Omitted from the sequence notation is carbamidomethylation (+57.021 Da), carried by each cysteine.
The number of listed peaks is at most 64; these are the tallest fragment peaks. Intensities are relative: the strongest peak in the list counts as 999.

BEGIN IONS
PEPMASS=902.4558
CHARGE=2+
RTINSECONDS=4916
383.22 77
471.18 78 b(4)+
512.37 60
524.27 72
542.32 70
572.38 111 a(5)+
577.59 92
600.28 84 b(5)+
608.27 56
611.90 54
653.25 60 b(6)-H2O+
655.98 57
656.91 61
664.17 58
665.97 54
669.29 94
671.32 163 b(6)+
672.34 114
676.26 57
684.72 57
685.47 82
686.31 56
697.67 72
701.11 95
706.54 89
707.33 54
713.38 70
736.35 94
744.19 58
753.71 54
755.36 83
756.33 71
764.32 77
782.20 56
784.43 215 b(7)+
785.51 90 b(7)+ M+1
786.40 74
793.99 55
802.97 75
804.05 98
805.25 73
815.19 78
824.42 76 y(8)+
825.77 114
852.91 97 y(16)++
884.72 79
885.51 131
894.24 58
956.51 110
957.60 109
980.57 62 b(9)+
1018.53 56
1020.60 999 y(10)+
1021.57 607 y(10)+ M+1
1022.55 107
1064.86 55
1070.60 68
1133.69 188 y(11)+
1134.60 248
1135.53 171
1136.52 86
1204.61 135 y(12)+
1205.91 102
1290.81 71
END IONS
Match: VELEEALPVTTAEGM[+15.9949]AK - 90%
Elemental formula: C77H130N18O29S; Calculated monoisotopic mass: 1802.8972 Da; Precursor error: -0.1 ppm; Explained intensity: 42%; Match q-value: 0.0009; Taxon: Homo sapiens; Specificity: one end was not made by the enzyme

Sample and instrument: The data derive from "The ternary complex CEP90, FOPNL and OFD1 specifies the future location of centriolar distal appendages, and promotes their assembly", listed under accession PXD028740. The origin of the sample is Homo sapiens. Experimental condition: strain: HEK293 Flp-In T-REx; material: centrosome-nucleus complexes; extract: streptavidin pull-down (BioID). The proteins were cleaved with trypsin. Recorded with CID fragmentation (instrument: Orbitrap Fusion). Low-resolution MS/MS; allow 0.5 m/z on fragment masses.